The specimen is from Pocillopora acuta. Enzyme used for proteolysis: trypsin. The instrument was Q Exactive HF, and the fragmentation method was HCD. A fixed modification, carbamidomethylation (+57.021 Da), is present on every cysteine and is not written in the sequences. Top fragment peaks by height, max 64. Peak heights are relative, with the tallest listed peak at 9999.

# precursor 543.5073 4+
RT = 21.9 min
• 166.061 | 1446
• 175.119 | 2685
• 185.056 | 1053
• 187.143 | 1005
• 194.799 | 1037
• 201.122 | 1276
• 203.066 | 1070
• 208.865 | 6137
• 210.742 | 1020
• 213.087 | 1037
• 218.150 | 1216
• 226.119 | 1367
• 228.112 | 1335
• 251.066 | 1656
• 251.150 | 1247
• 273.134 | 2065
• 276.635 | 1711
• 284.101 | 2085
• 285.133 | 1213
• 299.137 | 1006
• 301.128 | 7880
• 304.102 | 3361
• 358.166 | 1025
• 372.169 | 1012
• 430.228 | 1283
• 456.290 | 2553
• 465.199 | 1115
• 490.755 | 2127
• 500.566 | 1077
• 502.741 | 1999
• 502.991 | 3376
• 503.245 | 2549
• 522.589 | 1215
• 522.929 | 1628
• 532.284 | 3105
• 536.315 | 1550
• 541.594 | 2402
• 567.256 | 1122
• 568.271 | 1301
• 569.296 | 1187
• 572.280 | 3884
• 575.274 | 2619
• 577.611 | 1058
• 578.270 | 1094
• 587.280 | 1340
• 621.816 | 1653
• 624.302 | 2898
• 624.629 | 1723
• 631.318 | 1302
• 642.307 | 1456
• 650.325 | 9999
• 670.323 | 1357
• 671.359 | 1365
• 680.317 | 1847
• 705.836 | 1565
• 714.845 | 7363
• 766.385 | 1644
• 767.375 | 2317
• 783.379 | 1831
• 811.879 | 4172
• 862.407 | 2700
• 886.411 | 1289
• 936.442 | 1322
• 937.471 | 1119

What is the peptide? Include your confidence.
YHFTGHEGVYYERPPYR [0.99]

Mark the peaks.
| m/z | ion |
|---|---|
| 650.33 | y10++ |
| 301.13 | b2+ |
| 714.85 | y11++ |
| 811.88 | y13++ |
| 572.28 | y8++ |
| 502.99 | y16++++ iso1 |
| 532.28 | y4+ |
| 624.30 | y15+++ |
| 862.41 | y14++ |
| 175.12 | y1+ |
| 575.27 | y14+++ |
| 503.25 | y16++++ iso2 |
| 541.59 | y13+++ |
| 490.76 | y7++ |
| 273.13 | a2+ |
| 502.74 | y16++++ |
| 783.38 | y12++ |
| 621.82 | y9++ |
| 705.84 | y11-H2O++ |
| 671.36 | y5-NH3+ |
| 522.59 | y12+++ |
| 285.13 | int HF |
| 465.20 | b8++ |
| 372.17 | b6++ |